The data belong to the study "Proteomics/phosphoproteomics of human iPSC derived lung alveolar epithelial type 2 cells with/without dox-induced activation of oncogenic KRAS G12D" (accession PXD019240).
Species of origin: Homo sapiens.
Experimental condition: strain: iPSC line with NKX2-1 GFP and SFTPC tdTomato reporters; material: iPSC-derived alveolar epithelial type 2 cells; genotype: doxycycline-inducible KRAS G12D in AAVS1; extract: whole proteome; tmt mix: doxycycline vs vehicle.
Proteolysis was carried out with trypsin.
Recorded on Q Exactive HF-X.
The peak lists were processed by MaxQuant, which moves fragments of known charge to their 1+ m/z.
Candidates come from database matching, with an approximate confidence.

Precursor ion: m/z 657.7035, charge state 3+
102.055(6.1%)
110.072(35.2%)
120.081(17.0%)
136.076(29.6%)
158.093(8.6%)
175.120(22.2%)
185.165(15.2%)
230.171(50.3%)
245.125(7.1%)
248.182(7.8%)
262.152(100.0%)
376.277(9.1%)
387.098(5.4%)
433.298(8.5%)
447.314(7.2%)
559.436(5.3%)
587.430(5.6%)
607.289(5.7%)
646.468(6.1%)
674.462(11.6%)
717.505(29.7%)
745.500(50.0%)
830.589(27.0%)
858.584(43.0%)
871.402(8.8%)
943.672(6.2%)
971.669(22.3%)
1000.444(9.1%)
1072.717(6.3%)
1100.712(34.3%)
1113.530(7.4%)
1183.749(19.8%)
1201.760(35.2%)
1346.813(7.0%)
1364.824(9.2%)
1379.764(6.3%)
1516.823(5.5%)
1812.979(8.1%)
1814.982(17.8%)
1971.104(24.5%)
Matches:
  [+229.1629]-K[+229.1629]SAIIETYVMDSR	0.99
Molecular formula: C81[13C]8H149N19[15N]2O26S
Calculated mass: 1970.0912 Da
Precursor mass error: -1.3 ppm
Matched intensity: 81%
Cleavages seen: 10 of 12
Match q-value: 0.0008
From protein: GRIP1-associated protein 1 (GRIPAP1, Q4V328)
Protein positions: 746-758
Protein's organism: Homo sapiens
Precursor neutral mass: 1970.089 Da
Order not shown by the fragments: V9-D11
Identified fragments:
- y2, 262.152
- cleaved tag, 230.171
- b3, 745.500
- b4, 858.584
- b7, 1201.760
- b6, 1100.712
- a3, 717.505
- imm(Y), 136.076
- a4, 830.589
- p, 1971.104
- b5, 971.669
- y1, 175.120
- b7-H2O, 1183.749
- b2, 674.462
- b8, 1364.824
- y8, 1000.444
- y7, 871.402
- y1-NH3, 158.093
- y9, 1113.530
- y2-NH3, 245.125
- b8-H2O, 1346.813
- a6, 1072.717
- a5, 943.672
- imm(E), 102.055
- a2, 646.468
- y5, 607.289
- b1, 587.430
- a1, 559.436